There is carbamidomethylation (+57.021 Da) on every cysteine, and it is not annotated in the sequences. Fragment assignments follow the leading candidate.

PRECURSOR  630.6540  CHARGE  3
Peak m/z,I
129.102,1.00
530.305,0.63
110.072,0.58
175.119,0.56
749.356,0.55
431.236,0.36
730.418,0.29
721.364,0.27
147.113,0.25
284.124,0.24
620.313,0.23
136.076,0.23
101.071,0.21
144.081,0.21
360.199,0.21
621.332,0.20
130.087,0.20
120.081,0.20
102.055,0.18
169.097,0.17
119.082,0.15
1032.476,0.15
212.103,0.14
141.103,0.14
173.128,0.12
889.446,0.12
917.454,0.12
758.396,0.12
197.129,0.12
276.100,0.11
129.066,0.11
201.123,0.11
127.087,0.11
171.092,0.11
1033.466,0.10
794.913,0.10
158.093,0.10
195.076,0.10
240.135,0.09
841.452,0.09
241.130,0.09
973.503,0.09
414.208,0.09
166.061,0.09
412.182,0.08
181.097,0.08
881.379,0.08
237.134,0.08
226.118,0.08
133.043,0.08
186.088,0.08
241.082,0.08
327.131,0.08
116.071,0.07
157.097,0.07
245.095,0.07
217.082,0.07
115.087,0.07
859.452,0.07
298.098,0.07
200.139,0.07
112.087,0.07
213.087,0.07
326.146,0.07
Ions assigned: y5 = 530.305; y1 = 175.119; b6 = 749.356; y4 = 431.236; y7 = 730.418; b13-18^2 = 721.364; int(PAD) = 284.124; b5 = 620.313; immonium Q = 101.071; y3 = 360.199; immonium F = 120.081; immonium E = 102.055; b9 = 1032.476; a8 = 889.446; b8 = 917.454; y1-17 = 158.093; y8-17 = 841.452; b2-17 = 241.130; y9 = 973.503; y4-17 = 414.208; int(PADQ) = 412.182; immonium R-17 = 112.087
Assignment: TRFSQEPADQTVVAGQR 0.99
PTMs: none
Elemental formula: C79H128N26O28
Theoretical neutral mass: 1888.9391 Da
Precursor mass error: +0.5 ppm
Intensity explained: 45%
Organism: Homo sapiens
Precursor neutral mass: 1888.940 Da
Residues the ladder does not order: T1-Q5, P7-A8, T11-V12, G15-Q16

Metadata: In terms of species, the sample is from Homo sapiens. The sample: strain: HUVEC (primary human umbilical vein endothelial cells); material: endothelial cells; treatment: interleukin 1-beta; extract: cytoplasmic fraction; method: Q Exactive, data-dependent acquisition, label-free. Tandem mass spectra were obtained by HCD.